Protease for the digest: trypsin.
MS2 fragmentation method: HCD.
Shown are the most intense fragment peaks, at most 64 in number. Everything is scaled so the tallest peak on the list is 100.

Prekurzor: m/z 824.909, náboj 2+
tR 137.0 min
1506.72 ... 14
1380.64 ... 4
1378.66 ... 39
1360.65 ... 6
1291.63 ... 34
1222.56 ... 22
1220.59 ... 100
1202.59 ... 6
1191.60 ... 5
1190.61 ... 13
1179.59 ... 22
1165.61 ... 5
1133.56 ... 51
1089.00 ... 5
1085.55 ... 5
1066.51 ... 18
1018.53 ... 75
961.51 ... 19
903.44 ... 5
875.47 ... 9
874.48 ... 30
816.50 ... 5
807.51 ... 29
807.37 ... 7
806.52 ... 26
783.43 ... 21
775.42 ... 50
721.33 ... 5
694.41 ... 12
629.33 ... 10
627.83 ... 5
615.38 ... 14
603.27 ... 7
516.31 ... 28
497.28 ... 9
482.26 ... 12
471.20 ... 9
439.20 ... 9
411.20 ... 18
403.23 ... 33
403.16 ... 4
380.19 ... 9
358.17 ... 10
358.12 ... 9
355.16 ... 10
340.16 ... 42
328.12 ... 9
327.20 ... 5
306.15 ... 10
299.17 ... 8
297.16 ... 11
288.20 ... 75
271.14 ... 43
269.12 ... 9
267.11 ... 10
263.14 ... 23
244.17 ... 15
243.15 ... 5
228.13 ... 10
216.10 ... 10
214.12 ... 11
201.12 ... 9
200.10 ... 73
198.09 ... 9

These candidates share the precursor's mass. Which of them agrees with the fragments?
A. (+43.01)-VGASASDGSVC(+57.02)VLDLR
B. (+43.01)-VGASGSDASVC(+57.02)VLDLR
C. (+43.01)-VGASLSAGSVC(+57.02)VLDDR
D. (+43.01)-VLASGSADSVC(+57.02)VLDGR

Candidate A. Count the b and y ions that match: 16 for A, 13 for B, 7 for C and 3 for D.

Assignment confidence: 0.99
Peak assignments: 1220.59 y11 | 1018.53 y9 | 288.20 y2 | 200.10 b2 | 1133.56 y10 | 775.42 y6 | 271.14 b3 | 340.16 b4-H2O | 1378.66 y13 | 1291.63 y12 | 403.23 y3 | 874.48 y7 | 516.31 y4 | 961.51 y8 | 411.20 b5-H2O | 1506.72 y15 | 615.38 y5 | 358.17 b4 | 216.10 int(GAS) | 198.09 int(GAS-H2O) | 1360.65 y13-H2O | 1202.59 y11-H2O | 243.15 a3